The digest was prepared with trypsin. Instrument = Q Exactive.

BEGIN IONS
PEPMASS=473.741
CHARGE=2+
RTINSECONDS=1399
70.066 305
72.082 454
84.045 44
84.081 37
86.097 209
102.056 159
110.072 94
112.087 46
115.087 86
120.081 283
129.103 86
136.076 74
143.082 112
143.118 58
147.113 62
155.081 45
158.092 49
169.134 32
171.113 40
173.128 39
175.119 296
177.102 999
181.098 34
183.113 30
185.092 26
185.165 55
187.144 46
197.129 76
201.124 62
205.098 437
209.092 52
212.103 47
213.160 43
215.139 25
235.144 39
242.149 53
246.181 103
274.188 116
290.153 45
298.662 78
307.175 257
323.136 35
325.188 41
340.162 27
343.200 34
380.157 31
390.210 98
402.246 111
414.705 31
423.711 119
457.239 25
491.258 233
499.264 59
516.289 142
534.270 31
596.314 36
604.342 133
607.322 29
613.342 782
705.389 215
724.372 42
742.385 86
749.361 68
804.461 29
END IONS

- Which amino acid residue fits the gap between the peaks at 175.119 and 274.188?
  Gap of 99.069 observed, consistent with residue mass 99.068 for valine (V).

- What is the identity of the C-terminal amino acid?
  Arginine (R)

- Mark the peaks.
  175.119 [y1 +R]; 274.188 [y2 +V]; 402.246 [y4 +GA]; 516.289 [y5 +N]; 613.342 [y6 +P]; 307.175 [y6^2]; 742.385 [y7 +E]; 205.098 [b2 +GF]; 158.092 [y1-NH3]; 499.264 [y5-NH3]; 596.314 [y6-NH3]; 298.662 [y6-NH3^2]; 724.372 [y7-H2O]; 177.102 [a2]; 143.118 [internal AV-CO]; 171.113 [internal AV]; 212.103 [internal PN]; 340.162 [internal PNGA]; 70.066 [P immonium]; 72.082 [V immonium]; 84.045 [E-H2O immonium]; 102.056 [E immonium]; 112.087 [R-NH3 immonium]; 120.081 [F immonium]

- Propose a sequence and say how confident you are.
  GFEPNGAVR [99%]
Further peaks fit a co-eluting peptide: AAVTLTGTGR (2+), giving 143.082 [b2]; 242.149 [b3]; 343.200 [b4]; 390.210 [y4]; 491.258 [y5]; 604.342 [y6]; 705.389 [y7]; 804.461 [y8]